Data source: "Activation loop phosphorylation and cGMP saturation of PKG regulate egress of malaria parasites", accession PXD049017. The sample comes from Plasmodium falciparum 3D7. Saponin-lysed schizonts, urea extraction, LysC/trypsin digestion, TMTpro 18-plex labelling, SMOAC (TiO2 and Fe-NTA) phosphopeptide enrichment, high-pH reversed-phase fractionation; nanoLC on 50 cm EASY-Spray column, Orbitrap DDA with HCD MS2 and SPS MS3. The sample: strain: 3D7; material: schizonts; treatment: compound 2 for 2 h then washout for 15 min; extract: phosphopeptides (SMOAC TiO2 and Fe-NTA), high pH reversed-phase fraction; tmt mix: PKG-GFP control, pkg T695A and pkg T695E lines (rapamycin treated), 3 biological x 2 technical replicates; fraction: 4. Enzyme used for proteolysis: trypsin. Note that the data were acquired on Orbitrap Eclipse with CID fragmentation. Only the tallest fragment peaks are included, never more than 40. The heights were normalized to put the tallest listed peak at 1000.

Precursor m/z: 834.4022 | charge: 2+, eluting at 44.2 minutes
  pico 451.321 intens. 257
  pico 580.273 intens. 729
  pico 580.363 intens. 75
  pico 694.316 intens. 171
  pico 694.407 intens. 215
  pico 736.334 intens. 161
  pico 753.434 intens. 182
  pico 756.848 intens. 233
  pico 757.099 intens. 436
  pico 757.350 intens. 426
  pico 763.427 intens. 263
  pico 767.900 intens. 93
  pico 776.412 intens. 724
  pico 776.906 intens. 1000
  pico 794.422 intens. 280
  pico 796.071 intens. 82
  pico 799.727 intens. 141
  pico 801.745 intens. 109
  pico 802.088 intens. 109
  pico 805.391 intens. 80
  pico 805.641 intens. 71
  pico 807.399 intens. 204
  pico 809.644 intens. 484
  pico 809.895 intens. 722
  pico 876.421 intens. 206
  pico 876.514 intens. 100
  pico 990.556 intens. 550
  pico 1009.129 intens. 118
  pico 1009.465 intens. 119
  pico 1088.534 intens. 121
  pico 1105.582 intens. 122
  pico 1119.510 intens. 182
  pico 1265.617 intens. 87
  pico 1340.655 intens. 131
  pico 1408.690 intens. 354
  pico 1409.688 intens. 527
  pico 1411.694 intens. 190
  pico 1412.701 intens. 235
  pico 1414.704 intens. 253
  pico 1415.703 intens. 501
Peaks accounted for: 451.321 = y(1) +K[TMTpro] | 580.363 = y(2) +E | 694.407 = y(3) +N | 1088.534 = y(6) +NIS[Phospho] | 580.273 = b(2) +[TMTpro]-C[Carbamidomethyl]D | 694.316 = b(3) +N | 807.399 = b(4) +I | 763.427 = y(4)-H3PO4 | 876.514 = y(5)-H3PO4 | 990.556 = y(6)-H3PO4 | 1105.582 = y(7)-H3PO4 | 876.421 = b(5)-H3PO4 | 1119.510 = b(7)-H3PO4
Candidate sequences: {"[TMTpro]-C[Carbamidomethyl]DNIS[Phospho]NEK[TMTpro]": "near certain, 99%"}
Modified residues: a TMTpro tag on the N-terminus, carbamidomethylation on C1, phosphorylation on S5 and a TMTpro tag on K8; Chemical formula: C53[13C]14H113N14[15N]4O26PS; Precursor mass error: +0.9 ppm; Cleavages seen: 6 of 7; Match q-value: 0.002; Source protein: Exonuclease 1 (PF3D7_0725000, Q8IBK1); Species: Plasmodium falciparum; Stretches of unproven order: C1-D2